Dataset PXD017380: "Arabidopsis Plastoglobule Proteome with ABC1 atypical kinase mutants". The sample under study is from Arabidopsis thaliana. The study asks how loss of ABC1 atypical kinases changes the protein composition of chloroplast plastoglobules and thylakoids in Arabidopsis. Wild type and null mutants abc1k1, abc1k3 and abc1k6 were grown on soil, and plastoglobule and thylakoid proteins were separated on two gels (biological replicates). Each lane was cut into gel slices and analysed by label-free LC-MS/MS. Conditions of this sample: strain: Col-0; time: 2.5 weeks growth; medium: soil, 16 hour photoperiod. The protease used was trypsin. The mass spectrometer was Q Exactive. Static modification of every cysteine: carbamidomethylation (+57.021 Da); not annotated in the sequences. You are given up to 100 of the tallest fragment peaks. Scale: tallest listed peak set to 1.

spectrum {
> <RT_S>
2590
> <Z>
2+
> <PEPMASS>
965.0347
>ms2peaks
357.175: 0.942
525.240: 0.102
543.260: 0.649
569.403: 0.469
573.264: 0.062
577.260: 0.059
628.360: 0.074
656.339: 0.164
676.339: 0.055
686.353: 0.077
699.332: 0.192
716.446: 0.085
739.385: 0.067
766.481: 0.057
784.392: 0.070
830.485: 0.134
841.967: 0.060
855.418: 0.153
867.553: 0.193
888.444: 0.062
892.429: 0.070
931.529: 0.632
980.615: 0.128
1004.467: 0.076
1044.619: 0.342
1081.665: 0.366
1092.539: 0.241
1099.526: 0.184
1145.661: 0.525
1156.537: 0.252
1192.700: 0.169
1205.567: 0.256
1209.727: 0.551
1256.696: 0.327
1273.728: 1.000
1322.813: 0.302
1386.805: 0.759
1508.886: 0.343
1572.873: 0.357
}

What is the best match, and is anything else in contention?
{"DIQWLQTITNM[Oxidation]PILVK": 0.99}

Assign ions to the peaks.
357.175 b3 | 525.240 b4-H2O | 543.260 b4 | 569.403 y5 | 628.360 y11-H2O++ | 656.339 b5 | 716.446 y6 | 766.481 y7-CH4SO | 784.392 b6 | 830.485 y7 | 841.967 y14-H2O++ | 931.529 y8 | 980.615 y9-CH4SO | 1044.619 y9 | 1081.665 y10-CH4SO | 1145.661 y10 | 1209.727 y11-CH4SO | 1256.696 y11-NH3 | 1273.728 y11 | 1322.813 y12-CH4SO | 1386.805 y12 | 1508.886 y13-CH4SO | 1572.873 y13

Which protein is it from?
Glycolate oxidase 2 (GLO2, Q9LRS0), residues 215 to 230; the same sequence is also encoded elsewhere (other genes: 4).

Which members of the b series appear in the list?
b3, b4, b5 and b6.